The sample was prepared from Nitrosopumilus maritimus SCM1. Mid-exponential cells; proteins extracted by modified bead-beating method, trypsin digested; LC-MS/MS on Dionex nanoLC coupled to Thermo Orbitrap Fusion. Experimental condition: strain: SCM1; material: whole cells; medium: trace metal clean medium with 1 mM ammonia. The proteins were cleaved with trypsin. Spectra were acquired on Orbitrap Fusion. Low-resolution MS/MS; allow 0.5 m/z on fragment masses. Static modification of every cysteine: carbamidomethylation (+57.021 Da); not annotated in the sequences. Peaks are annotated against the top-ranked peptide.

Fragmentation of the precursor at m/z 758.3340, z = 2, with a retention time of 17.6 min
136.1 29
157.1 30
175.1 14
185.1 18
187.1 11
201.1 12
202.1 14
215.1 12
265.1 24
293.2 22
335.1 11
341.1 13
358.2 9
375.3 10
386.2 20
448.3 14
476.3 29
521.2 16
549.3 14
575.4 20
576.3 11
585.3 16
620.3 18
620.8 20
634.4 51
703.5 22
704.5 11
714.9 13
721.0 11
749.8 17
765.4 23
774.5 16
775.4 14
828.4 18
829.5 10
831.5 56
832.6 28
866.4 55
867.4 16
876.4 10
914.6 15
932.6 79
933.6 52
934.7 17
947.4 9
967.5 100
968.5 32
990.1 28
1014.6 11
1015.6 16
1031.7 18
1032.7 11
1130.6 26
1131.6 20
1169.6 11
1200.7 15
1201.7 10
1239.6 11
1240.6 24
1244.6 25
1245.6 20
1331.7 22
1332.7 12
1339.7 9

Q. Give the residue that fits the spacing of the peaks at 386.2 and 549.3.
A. The gap is 163.1, which matches tyrosine (Y), residue mass 163.1.

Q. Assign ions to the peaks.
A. 136.1 is immonium Y, 157.1 is a(2) or y(1)-H2O, 175.1 is y(1), 185.1 is b(2), 335.1 is y(2), 358.2 is a(4), 386.2 is b(4), 448.3 is y(3), 521.2 is a(5), 549.3 is b(5), 634.4 is y(5), 714.9 is y(12)^2, 765.4 is y(6), 866.4 is y(7), 867.4 is y(7) isotope, 967.5 is y(8), 968.5 is y(8) isotope, 1130.6 is y(9), 1131.6 is y(9) isotope, 1244.6 is y(10), 1245.6 is y(10) isotope, 1331.7 is y(11), 1332.7 is y(11) isotope

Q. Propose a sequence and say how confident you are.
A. SPSNYTTMGELCR - 99%

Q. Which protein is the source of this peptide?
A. Large ribosomal subunit protein uL13 (rpl13, A9A5C3), residues 136 to 148.

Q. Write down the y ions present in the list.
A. y1, y2, y3, y5, y6, y7, y8, y9, y10, y11 and y12.

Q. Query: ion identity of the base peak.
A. The peak at m/z 967.5 is y(8): the last 8 residues (TTMGELCR), charge 1+.

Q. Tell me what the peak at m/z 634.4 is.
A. The ion y(5) accounts for m/z 634.4: the last 5 residues (GELCR), charge 1+.